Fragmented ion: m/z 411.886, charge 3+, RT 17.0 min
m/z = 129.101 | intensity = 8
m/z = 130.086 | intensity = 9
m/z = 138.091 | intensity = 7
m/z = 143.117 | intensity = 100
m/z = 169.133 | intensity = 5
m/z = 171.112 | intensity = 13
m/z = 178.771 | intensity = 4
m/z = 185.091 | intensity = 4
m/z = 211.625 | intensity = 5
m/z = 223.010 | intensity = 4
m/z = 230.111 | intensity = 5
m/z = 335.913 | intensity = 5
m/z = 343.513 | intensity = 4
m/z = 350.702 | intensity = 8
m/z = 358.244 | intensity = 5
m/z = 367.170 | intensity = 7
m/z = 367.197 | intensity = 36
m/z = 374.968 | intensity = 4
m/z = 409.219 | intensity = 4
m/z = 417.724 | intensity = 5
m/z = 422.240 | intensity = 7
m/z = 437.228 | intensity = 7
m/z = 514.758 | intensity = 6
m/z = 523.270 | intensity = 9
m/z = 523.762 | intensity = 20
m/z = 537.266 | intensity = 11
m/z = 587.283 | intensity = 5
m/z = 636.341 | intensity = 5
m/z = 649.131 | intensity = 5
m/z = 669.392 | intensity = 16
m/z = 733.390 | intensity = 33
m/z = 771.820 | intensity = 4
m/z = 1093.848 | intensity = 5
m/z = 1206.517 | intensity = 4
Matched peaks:
mz,ion
129.101,y1-H2O
130.086,y1-NH3
143.117,a2
171.112,b2
211.625,y3++
230.111,internal QT
358.244,y3-CH4SO
367.197,y6++
417.724,y7++
422.240,y3
523.270,y9-H2O++
523.762,y9-NH3++
537.266,y4
587.283,internal PVDM(ox)K
636.341,y5
669.392,y6-CH4SO
733.390,y6
Proposed peptide: GIQTTPVDM(ox)KK, secure, 99%
Formula: C52H92N14O18S; Calculated mass: 1232.6435 Da; Intensity explained: 77%; Bonds covered: 6 of 10; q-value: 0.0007; Species: Nitrososphaera viennensis; Neutral mass: 1232.636 Da; Order taken from the database: G1-I2, Q3-T4, M9-K11

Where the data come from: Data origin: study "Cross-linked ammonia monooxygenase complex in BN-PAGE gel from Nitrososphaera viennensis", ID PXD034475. Sampled organism(s): Nitrososphaera viennensis EN76. Sample conditions: strain: EN76; material: membrane protein complex (ammonia monooxygenase band); treatment: DSSO cross-linking; medium: freshwater medium with ammonium chloride and pyruvate, continuous culture; extract: DDM membrane extract, BN-PAGE band 7. Protease: trypsin. MS2 spectra: HCD, acquired on Q Exactive HF.